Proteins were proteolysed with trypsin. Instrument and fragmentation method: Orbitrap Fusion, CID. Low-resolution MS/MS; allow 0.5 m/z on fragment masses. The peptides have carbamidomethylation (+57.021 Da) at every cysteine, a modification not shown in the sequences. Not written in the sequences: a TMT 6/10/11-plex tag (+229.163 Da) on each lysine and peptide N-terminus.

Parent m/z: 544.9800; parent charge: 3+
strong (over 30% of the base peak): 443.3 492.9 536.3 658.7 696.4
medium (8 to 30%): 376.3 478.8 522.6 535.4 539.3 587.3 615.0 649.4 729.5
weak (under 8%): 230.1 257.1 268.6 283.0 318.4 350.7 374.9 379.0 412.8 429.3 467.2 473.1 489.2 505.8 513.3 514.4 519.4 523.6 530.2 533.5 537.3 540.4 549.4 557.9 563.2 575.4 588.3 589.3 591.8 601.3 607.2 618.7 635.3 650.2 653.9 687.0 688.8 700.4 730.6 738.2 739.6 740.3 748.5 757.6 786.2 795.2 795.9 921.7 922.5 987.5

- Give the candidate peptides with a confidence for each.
  GLYHGQVLCK 0.99

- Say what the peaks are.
  * 376.3 = y_1+
* 443.3 = b_6++
* 492.9 = b_7++
* 535.4 = a_3+
* 536.3 = y_2+
* 537.3 = y_2+ isotope
* 539.3 = parent-H2O+++
* 549.4 = b_8++
* 563.2 = b_3+
* 649.4 = y_3+
* 650.2 = y_3+ isotope
* 700.4 = b_4+
* 748.5 = y_4+

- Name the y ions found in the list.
  y1, y2, y3 and y4.

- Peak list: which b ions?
  b3, b4, b6, b7 and b8.

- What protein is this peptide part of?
  Trifunctional enzyme subunit alpha, mitochondrial (HADHA, P40939), residues 341 to 350.